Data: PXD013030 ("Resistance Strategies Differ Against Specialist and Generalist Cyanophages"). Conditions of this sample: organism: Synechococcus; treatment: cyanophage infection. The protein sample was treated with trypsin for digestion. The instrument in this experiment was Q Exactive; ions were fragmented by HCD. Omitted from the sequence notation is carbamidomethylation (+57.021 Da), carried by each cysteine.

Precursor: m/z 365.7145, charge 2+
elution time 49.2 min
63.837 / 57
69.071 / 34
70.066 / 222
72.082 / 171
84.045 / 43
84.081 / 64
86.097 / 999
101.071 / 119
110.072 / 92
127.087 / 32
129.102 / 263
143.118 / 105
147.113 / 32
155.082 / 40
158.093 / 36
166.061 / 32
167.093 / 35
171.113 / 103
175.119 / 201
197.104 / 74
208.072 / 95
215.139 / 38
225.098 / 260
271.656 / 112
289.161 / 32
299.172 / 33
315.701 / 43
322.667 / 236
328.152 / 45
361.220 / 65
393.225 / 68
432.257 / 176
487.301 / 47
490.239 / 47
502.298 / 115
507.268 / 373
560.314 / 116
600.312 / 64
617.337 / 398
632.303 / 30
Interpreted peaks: 175.119 (y1) | 361.220 (y3) | 432.257 (y4) | 560.314 (y5) | 617.337 (y6) | 171.113 (b2) | 299.172 (b3) | 158.093 (y1-17) | 271.656 (y5-18^2) | 600.312 (y6-17) | 143.118 (a2) | 72.082 (immonium V) | 84.045 (immonium Q-17) | 86.097 (immonium L/I) | 101.071 (immonium Q)
ID: IGQASVR
Probability correct: 0.99
Chemical formula: C30H55N11O10
Precursor error: +1.5 ppm
Share of listed intensity explained: 53%
Cleavages seen: 5 of 6
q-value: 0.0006
Order not shown by the fragments: S5-V6